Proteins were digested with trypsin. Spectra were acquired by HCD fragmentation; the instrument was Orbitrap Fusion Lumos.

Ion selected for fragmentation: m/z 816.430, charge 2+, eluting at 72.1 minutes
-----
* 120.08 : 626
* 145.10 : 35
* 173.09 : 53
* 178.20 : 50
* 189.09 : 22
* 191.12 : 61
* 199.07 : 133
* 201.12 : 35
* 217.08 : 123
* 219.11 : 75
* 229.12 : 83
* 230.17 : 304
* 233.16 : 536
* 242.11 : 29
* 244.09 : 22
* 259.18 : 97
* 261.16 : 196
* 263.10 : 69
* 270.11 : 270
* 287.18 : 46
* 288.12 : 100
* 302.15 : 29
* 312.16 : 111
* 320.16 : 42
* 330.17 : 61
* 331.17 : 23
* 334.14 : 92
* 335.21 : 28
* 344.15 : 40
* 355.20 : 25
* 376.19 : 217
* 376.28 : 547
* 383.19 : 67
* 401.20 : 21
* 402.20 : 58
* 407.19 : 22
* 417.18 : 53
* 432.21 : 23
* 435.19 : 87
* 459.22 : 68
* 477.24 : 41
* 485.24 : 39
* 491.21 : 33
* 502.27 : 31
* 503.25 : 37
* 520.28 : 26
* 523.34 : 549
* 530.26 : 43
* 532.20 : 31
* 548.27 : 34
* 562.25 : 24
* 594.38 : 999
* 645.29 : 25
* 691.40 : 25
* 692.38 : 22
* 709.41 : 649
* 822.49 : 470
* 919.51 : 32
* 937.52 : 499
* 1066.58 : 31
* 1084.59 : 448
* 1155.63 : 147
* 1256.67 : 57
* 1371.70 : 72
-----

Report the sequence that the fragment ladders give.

The precursor at m/z 816.430, charge 2+, has a neutral mass of 1630.845 Da.

y-ion ladder, read starting at the C-terminus, from H2O plus a proton (19.018):
y1 376.28: +357.26 = K(+229.16)
y2 523.34: +147.06 = F
y3 594.38: +71.04 = A
y4 709.41: +115.03 = D
y5 822.49: +113.08 = L/I
y6 937.52: +115.03 = D
y7 1084.59: +147.07 = F
y8 1155.63: +71.04 = A
y9 1256.67: +101.04 = T
y10 1371.70: +115.03 = D
Whole peptide (MH+) minus the last y ion: 260.15 = a gap that could be F + L/I

From a start of one proton (1.007), the b ions read from the N-terminal end:
b2 261.16: +260.15 = a gap that could be F + L/I
b3 376.19: +115.03 = D
b4 477.24: +101.05 = T
b5 548.27: +71.03 = A

The steps fix [gap 260.15]DTAFDLDAFK[TMT6plex], where a mass stands for residues that they leave open. Each L may be isoleucine.

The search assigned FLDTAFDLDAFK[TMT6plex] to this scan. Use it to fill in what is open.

260.15 Da is FL, whose residues add up to 260.152.
Its calculated mass is 1630.845 Da, and the precursor gives 1630.845.

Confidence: confident
Annotated peaks:
m/z 120.08: immonium F
m/z 145.10: int(TA-28)
m/z 173.09: int(TA)
m/z 189.09: int(DT-28)
m/z 191.12: int(AF-28)
m/z 199.07: int(DT-18)
m/z 201.12: int(LD-28)
m/z 217.08: int(DT)
m/z 219.11: int(AF)
m/z 229.12: int(LD)
m/z 230.17: tag ion
m/z 233.16: a_2
m/z 261.16: b_2
m/z 263.10: int(FD)
m/z 270.11: int(DTA-18)
m/z 288.12: int(DTA)
m/z 302.15: int(TAF-18)
m/z 312.16: int(LDT-18)
m/z 320.16: int(TAF)
m/z 330.17: int(LDT)
m/z 334.14: int(AFD)
m/z 344.15: int(DLD)
m/z 376.19: b_3
m/z 376.28: y_1
m/z 401.20: int(LDTA)
m/z 435.19: int(DTAF)
m/z 459.22: b_4-18
m/z 477.24: b_4
m/z 491.21: int(FDLD)
m/z 520.28: a_5
m/z 523.34: y_2
m/z 530.26: b_5-18
m/z 548.27: b_5
m/z 594.38: y_3
m/z 691.40: y_4-18
m/z 692.38: y_4-17
m/z 709.41: y_4
m/z 822.49: y_5
m/z 919.51: y_6-18
m/z 937.52: y_6
m/z 1066.58: y_7-18
m/z 1084.59: y_7
m/z 1155.63: y_8
m/z 1256.67: y_9
m/z 1371.70: y_10